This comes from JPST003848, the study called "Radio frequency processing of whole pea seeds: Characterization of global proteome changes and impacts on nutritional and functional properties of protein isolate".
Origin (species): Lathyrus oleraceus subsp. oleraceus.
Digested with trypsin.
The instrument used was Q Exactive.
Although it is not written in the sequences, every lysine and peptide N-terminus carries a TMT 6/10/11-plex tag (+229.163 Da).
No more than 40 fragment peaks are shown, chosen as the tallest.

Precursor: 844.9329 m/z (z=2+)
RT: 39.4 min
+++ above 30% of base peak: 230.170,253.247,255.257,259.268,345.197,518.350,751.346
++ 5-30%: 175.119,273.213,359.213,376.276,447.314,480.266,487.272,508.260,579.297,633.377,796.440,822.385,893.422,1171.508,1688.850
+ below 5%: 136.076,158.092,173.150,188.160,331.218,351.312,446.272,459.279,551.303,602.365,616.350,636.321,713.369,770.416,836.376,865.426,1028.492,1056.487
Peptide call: DYAGDAAYN(+0.98)AAK
Posterior probability: 99%
Close rivals: none found
Formula: C69[13C]8H115N15[15N]2O25
Stretches of unproven order: none
Matched peaks: 136.076: imm. Y, 230.170: cleaved tag, 345.197: b1, 376.276: y1, 447.314: y2, 480.266: a2, 508.260: b2, 518.350: y3, 551.303: a3, 579.297: b3, 616.350: y4-NH3, 633.377: y4, 636.321: b4, 751.346: b5, 796.440: y5, 822.385: b6, 865.426: a7, 893.422: b7, 1028.492: a8, 1056.487: b8, 1171.508: b9, 1688.850: parent